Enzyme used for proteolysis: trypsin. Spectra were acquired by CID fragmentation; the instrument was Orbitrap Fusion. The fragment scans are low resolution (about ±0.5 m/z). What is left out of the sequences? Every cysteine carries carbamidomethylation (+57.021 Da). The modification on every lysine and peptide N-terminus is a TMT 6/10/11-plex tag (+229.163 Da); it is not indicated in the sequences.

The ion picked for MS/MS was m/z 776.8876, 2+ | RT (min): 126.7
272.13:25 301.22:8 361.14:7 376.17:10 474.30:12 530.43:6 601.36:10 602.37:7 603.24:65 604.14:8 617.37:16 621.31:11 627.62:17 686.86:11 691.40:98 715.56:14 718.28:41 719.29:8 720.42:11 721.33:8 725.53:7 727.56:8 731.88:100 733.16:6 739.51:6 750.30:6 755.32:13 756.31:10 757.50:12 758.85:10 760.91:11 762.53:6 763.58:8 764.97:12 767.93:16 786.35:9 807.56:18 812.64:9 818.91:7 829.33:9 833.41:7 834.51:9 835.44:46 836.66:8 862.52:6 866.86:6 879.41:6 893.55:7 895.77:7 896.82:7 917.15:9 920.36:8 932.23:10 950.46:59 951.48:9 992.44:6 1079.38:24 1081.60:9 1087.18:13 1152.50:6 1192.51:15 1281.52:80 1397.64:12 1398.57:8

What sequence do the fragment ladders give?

Since the precursor at m/z 776.8876 has charge 2+, its neutral mass is 1551.761 Da.

The y series is read from the C-terminus and starts from water plus a proton (19.018):
y2 272.13: +253.11 = a gap that could be P + R
y 603.24: +331.11 = a gap, left open
y 718.28: +115.04 = D
y 833.41: +115.13 = D
y 1079.38: +245.97 = a gap that could be D + M, or F + V, or M(+15.99) + V
y 1192.51: +113.13 = L/I
Between the last y ion and the whole peptide (MH+): 360.26 = M with the terminal +229.16

Take a proton (1.007) as the start and read the b series from the N-terminus:
b1 361.14: +360.13 = M with the terminal +229.16
b2 474.30: +113.16 = L/I
b3 621.31: +147.01 = F
b4 720.42: +99.11 = V
b5 835.44: +115.02 = D
b6 950.46: +115.02 = D
b7 1081.60: +131.14 = M
b8 1152.50: +70.90 = A
b9 1281.52: +129.02 = E
The gap from the last b ion to the whole peptide (MH+, less water) is 253.24, which corresponds to a gap that could be P + R

Combined: MLFVDDMAE[253.11]. These steps give only the mass of each gap. L stands for leucine or isoleucine, which have the same mass.

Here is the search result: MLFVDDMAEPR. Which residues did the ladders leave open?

- PR: calculated 253.154, observed 253.11
Peptide mass: 1551.763 Da (calculated).

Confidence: very strong
Interpreted peaks: 1281.52 b9 | 603.24 y5 | 950.46 b6 | 835.44 b5 | 718.28 y6 | 272.13 y2 | 1079.38 y9 | 767.93 precursor-H2O^2 | 1192.51 y10 | 474.30 b2 | 621.31 b3 | 720.42 b4 | 951.48 b6 13C | 1081.60 b7 | 604.14 y5 13C | 719.29 y6 13C | 361.14 b1 | 833.41 y7 | 1152.50 b8